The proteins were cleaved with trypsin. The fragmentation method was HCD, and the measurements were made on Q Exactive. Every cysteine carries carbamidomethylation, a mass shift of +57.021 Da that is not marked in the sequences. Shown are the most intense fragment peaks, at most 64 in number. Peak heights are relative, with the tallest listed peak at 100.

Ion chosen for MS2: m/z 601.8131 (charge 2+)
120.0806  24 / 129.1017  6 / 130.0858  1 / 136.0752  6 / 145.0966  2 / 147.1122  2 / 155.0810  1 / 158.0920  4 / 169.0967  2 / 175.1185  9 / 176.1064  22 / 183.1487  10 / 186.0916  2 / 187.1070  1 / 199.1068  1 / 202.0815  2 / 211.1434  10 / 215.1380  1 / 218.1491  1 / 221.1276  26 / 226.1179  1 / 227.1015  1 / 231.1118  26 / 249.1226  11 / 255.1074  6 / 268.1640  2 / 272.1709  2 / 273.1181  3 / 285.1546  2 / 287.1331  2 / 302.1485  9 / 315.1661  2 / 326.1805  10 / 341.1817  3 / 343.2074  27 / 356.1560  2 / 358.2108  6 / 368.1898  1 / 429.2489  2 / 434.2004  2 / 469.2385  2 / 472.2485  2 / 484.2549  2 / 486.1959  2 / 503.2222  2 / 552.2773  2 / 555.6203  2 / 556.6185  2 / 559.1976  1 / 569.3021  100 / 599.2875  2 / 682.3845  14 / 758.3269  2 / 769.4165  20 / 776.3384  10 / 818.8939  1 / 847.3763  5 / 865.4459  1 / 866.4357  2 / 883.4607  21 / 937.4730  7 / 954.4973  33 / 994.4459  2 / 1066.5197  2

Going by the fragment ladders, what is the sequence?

Precursor record: m/z 601.8131 | charge 2+ | neutral mass 1201.612 Da.

y-ion series, C-terminus onward, starting at 19.018 (water plus a proton):
y1 175.1185: +156.1007 = R
y3 343.2074: +168.0889 = a gap that fits A + P (order open)
y4 472.2485: +129.0411 = E
y5 569.3021: +97.0536 = P
y6 682.3845: +113.0824 = L/I
y7 769.4165: +87.0320 = S
y8 883.4607: +114.0442 = N
y9 954.4973: +71.0366 = A
From the end of the y ladder to the whole peptide (MH+): 248.12 = a gap that fits F + T (order open)

The b series is read from the N-terminus and starts from a proton (1.007):
b2 249.1226: +248.1153 = a gap that fits F + T (order open)
b4 434.2004: +185.0778 = a gap that fits A + N, or G + Q (order open)

Result: [gap 248.1153]ANSLPE[gap 168.0889]R, incomplete where a mass is shown. Read L as L or I.

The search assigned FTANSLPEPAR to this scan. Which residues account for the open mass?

- FT: calculated 248.116, observed 248.1153
- PA: calculated 168.090, observed 168.0889
Whole peptide: calculated 1201.609 Da, measured 1201.612.

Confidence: 0.99
What each peak is: y1 175.1185 | y3 343.2074 | y4 472.2485 | y5 569.3021 | y5++ 285.1546 | y6 682.3845 | y7 769.4165 | y8 883.4607 | y9 954.4973 | b2 249.1226 | b4 434.2004 | y1-NH3 158.0920 | y3-NH3 326.1805 | y5-NH3 552.2773 | y8-H2O 865.4459 | y8-NH3 866.4357 | y9-NH3 937.4730 | y9-NH3++ 469.2385 | b2-H2O 231.1118 | b3-H2O 302.1485 | b5-H2O 503.2222 | a2 221.1276 | internal PA 169.0967 | internal LP-CO 183.1487 | internal PE-CO 199.1068 | internal NS 202.0815 | internal LP 211.1434 | internal PE 227.1015 | internal ANS-H2O 255.1074 | internal ANS 273.1181 | internal TAN 287.1331 | internal NSL 315.1661 | immonium F 120.0806